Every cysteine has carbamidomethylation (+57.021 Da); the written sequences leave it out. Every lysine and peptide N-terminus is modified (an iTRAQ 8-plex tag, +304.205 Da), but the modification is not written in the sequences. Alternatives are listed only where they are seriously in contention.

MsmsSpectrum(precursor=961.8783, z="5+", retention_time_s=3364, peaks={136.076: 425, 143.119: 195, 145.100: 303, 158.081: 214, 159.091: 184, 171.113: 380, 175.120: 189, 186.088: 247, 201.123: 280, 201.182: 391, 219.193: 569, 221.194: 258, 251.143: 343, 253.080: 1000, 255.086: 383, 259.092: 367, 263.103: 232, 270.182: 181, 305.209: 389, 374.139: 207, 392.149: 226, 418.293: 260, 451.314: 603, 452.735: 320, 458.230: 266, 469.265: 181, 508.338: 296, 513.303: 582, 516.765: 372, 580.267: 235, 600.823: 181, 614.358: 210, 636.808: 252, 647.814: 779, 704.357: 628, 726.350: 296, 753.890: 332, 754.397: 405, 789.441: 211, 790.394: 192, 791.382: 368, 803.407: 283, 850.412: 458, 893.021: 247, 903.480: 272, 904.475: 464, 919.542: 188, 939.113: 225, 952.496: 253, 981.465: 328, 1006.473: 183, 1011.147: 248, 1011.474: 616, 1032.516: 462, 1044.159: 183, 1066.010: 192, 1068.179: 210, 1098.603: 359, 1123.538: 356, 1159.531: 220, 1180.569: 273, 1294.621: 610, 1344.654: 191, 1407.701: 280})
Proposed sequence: GNEQGLQFDLVVAVTDGAADAALDGLHENTEFNHYGSHGK
Reliability: 90%
Mods: only the fixed ones
Calculated monoisotopic mass: 4804.3579 Da
Error: -0.6 ppm
Share of listed intensity explained: 20%
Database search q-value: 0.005
Source protein: Hemocyanin (C7M84_016210, A0A3R7Q123)
Protein positions: 594-633
Precursor neutral mass: 4804.355 Da
Peaks accounted for:
| m/z | ion |
|---|---|
| 451.314 | y1 |
| 508.338 | y2 |
| 789.441 | y5 |
| 1066.010 | y16++ |
| 1123.538 | y17++ |
| 939.113 | y24+++ |
| 1011.147 | y26+++ |
| 1044.159 | y27+++ |
| 790.394 | b5 |
| 903.480 | b6 |
| 136.076 | immonium Y |
| 305.209 | whole tag |
| 1011.474 | y26+++ isotope |

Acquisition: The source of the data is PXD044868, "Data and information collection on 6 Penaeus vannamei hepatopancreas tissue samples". Sample source (organism): Penaeus vannamei. Recorded for this sample: material: hepatopancreas; treatment: white spot syndrome virus infection; time: 12 h post infection. The proteins had been digested by trypsin. Instrument of acquisition: Q Exactive HF.